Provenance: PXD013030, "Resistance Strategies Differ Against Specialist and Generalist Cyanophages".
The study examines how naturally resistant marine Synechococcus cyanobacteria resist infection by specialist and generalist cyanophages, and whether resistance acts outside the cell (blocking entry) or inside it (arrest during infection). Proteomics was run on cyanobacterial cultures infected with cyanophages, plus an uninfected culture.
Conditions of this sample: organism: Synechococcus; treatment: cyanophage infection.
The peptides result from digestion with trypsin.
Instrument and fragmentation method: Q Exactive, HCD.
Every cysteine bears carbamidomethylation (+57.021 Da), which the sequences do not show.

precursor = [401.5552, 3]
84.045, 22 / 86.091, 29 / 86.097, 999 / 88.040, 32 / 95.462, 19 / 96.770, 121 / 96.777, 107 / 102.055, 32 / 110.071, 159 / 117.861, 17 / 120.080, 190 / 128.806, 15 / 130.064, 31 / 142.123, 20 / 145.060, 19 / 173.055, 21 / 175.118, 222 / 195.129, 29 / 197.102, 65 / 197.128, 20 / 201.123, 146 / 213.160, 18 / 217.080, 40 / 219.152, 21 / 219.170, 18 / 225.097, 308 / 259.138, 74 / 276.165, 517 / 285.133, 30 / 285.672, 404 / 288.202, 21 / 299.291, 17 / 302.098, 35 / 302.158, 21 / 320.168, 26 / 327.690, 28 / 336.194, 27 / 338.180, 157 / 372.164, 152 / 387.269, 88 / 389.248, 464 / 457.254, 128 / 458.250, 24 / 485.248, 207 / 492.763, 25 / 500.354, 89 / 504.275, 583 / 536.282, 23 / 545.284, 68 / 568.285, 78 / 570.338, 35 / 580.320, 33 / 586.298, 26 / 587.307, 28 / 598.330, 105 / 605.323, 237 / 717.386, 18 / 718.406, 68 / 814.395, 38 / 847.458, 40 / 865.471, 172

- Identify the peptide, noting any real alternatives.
    LSHFLTDITR: near certain, 99%

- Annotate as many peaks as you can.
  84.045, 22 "?" / 86.091, 29 "?" / 86.097, 999 "immonium L/I" / 88.040, 32 "immonium D" / 95.462, 19 "?" / 96.770, 121 "?" / 96.777, 107 "?" / 102.055, 32 "?" / 110.071, 159 "immonium H" / 117.861, 17 "?" / 120.080, 190 "immonium F" / 128.806, 15 "?" / 130.064, 31 "?" / 142.123, 20 "?" / 145.060, 19 "?" / 173.055, 21 "?" / 175.118, 222 "y1" / 195.129, 29 "y3^2" / 197.102, 65 "int. SH-CO" / 197.128, 20 "?" / 201.123, 146 "b2" / 213.160, 18 "?" / 217.080, 40 "int. TD" / 219.152, 21 "?" / 219.170, 18 "?" / 225.097, 308 "int. SH" / 259.138, 74 "y2-NH3" / 276.165, 517 "y2" / 285.133, 30 "int. HF" / 285.672, 404 "?" / 288.202, 21 "?" / 299.291, 17 "?" / 302.098, 35 "?" / 302.158, 21 "?" / 320.168, 26 "b3-H2O" / 327.690, 28 "?" / 336.194, 27 "?" / 338.180, 157 "b3" / 372.164, 152 "int. SHF" / 387.269, 88 "?" / 389.248, 464 "y3" / 457.254, 128 "a4" / 458.250, 24 "?" / 485.248, 207 "b4" / 492.763, 25 "y8-H2O^2" / 500.354, 89 "?" / 504.275, 583 "y4" / 536.282, 23 "y9-H2O^2" / 545.284, 68 "y9^2" / 568.285, 78 "?" / 570.338, 35 "a5" / 580.320, 33 "b5-H2O" / 586.298, 26 "?" / 587.307, 28 "y5-H2O" / 598.330, 105 "b5" / 605.323, 237 "y5" / 717.386, 18 "?" / 718.406, 68 "y6" / 814.395, 38 "?" / 847.458, 40 "y7-H2O" / 865.471, 172 "y7"

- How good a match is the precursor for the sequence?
  Error -1.5 ppm vs. calculated m/z 401.5558.

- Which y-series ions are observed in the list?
  y1, y2, y3, y4, y5, y6, y7 and y9.